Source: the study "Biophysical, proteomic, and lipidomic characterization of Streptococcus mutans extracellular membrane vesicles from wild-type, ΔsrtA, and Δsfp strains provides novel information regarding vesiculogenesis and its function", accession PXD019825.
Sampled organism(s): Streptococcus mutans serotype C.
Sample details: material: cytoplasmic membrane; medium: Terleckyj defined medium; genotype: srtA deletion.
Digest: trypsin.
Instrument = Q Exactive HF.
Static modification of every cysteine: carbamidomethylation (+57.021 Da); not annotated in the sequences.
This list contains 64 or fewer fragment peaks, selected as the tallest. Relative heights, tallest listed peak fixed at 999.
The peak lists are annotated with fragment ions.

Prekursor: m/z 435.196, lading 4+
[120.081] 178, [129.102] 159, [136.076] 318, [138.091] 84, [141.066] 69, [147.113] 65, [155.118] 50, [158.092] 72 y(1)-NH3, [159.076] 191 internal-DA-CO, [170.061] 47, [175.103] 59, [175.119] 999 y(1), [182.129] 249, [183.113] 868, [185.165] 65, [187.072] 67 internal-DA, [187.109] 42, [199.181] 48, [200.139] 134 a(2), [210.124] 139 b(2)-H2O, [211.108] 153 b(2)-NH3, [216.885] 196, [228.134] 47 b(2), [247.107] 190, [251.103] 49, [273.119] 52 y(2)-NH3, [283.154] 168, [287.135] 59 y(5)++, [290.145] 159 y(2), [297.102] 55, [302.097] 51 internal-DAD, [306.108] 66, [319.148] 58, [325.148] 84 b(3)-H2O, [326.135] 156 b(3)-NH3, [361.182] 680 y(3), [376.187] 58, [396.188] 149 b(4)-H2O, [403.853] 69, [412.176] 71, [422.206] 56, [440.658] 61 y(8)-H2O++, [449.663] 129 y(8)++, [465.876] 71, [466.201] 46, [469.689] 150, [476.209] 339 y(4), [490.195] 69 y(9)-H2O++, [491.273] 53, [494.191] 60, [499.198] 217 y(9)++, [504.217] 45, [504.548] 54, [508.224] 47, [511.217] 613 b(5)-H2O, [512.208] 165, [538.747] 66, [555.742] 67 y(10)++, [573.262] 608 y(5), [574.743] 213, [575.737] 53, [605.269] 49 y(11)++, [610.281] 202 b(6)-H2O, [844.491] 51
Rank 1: QVDADVLVATDPDADR and a calcium ion in place of two protons (+37.947 Da), position not fixed by the fragments, 0.90
Precursor neutral mass: 1736.755 Da